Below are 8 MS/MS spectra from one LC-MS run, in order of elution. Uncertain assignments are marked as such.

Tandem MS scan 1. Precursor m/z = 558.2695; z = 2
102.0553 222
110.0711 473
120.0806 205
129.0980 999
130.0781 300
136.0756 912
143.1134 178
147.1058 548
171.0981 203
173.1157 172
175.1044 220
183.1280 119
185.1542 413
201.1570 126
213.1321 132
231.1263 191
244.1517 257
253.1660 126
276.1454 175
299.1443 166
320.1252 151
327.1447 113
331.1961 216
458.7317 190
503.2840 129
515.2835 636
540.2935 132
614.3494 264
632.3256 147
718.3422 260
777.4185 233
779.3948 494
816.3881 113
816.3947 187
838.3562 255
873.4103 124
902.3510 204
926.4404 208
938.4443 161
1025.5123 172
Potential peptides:
  ISELYDTM(ox)K (confidence 60%)
Neutral mass: 1114.524 Da
Annotated peaks: E immonium (102.0553); Y immonium (136.0756); y3-CH4SO (331.1961); y8-CH4SO (938.4443)

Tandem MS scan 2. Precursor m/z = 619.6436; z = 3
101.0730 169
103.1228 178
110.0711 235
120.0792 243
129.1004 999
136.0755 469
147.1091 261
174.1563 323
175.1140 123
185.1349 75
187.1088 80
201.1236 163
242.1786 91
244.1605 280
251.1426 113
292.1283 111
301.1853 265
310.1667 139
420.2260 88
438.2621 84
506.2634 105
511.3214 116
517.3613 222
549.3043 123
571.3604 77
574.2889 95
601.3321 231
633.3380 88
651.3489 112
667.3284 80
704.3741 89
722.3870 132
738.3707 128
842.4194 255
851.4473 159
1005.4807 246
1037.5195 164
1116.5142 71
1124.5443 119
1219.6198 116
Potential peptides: unknown
Neutral mass: 1855.909 Da

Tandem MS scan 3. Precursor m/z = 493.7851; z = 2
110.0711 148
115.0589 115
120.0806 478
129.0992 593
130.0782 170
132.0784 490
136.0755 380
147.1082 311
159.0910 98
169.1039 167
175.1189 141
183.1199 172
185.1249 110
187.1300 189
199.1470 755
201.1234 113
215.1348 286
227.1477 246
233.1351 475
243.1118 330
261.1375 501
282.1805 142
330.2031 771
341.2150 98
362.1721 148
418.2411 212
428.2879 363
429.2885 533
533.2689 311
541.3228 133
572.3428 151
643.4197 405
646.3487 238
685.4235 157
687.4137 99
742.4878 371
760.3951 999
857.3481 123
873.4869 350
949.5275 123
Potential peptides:
  ILNIDSVGR (confidence 95%)
Calculated mass: 985.5556 Da; Neutral mass: 985.556 Da; Order not fixed by the main ion series: S6-G8
Annotated peaks: y1 (175.1189); b3 (341.2150); y4 (418.2411); y5 (533.2689); y6 (646.3487); y7 (760.3951); y8 (873.4869)

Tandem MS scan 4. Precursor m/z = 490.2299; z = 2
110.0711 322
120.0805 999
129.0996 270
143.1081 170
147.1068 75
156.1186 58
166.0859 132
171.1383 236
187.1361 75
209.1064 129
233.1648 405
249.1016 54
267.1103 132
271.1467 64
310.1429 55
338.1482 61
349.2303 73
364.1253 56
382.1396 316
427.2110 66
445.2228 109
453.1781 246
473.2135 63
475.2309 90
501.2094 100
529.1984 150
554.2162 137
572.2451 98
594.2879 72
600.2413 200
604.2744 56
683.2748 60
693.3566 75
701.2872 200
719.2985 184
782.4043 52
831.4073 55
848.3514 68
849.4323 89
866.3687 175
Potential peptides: no peptide assigned
Neutral mass: 978.445 Da

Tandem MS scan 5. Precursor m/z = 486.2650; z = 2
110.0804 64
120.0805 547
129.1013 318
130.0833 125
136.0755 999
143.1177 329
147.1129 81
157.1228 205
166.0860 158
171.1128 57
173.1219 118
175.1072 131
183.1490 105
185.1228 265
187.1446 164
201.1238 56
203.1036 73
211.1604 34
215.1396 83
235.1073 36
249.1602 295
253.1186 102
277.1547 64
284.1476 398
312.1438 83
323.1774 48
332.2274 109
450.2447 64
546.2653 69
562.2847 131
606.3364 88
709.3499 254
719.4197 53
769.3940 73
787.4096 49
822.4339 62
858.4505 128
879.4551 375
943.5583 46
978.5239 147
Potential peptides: unknown
Neutral mass: 970.515 Da

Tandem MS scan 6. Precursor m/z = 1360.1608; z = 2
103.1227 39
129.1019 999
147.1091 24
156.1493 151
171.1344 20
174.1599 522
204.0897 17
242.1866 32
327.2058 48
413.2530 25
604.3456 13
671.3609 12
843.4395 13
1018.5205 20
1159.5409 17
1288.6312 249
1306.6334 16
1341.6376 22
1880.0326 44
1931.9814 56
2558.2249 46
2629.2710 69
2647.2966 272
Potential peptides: unassigned
Neutral mass: 2718.307 Da

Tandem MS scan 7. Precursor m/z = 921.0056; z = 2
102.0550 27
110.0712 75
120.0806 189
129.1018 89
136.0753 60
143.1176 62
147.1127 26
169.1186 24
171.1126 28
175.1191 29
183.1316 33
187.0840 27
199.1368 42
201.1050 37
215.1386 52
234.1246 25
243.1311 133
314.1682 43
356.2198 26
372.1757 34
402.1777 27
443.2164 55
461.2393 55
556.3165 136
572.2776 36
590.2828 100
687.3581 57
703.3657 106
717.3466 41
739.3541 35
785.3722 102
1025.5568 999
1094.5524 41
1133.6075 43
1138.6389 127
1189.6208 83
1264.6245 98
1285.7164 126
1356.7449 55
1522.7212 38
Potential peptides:
  IEIEAFIPQLMPGVQR (confidence 99%)
Calculated mass: 1839.9917 Da; Neutral mass: 1839.997 Da; Order not fixed by the main ion series: I1-E2, P8-L10, P12-Q15
Annotated peaks: E immonium (102.0550); F immonium (120.0806); y1 (175.1191); a2 (215.1386); b2 (243.1311); int. IEA (314.1682); b3 (356.2198); int. EIE (372.1757); int. EIEA (443.2164); int. IEAF (461.2393); y5 (556.3165); y6 (687.3581); b6 (703.3657); y9 (1025.5568); y10 (1138.6389); y11 (1285.7164); y12 (1356.7449)

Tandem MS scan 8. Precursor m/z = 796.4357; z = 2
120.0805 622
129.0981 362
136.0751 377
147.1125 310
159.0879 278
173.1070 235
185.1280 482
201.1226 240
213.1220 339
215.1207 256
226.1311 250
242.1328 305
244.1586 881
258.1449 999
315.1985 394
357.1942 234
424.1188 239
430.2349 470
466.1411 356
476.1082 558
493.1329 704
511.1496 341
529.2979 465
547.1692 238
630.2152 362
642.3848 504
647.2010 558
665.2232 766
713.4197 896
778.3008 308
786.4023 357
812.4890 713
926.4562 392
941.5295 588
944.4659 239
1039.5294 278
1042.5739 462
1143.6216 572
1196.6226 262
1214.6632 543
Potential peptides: no reliable match
Neutral mass: 1590.857 Da

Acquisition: Proteins were subjected to digestion with trypsin.